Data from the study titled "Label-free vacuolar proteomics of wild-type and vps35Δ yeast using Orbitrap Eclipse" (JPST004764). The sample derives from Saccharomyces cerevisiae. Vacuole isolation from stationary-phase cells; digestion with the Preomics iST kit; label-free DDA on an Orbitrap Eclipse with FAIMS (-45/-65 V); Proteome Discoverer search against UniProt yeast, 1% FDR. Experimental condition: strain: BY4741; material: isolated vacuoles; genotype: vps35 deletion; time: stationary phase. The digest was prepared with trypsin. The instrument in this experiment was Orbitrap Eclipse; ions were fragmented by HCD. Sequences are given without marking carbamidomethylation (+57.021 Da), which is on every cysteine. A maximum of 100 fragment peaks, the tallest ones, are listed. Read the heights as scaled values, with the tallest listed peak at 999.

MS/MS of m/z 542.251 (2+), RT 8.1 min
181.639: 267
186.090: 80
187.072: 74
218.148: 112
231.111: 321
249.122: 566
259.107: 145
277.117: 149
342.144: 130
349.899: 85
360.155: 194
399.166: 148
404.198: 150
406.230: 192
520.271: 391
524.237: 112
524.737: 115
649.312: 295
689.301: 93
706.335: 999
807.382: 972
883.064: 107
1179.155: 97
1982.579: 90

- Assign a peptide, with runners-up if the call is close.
  EFTGENSTAK
Certainty: very strong
Alternative assignments: none

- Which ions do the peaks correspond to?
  [(187.072, "internal-GE"), (218.148, "y2"), (249.122, "a2"), (259.107, "b2-H2O"), (277.117, "b2"), (360.155, "b3-H2O"), (404.198, "y8²⁺"), (406.230, "y4"), (520.271, "y5"), (649.312, "y6"), (689.301, "y7-NH3"), (706.335, "y7"), (807.382, "y8")]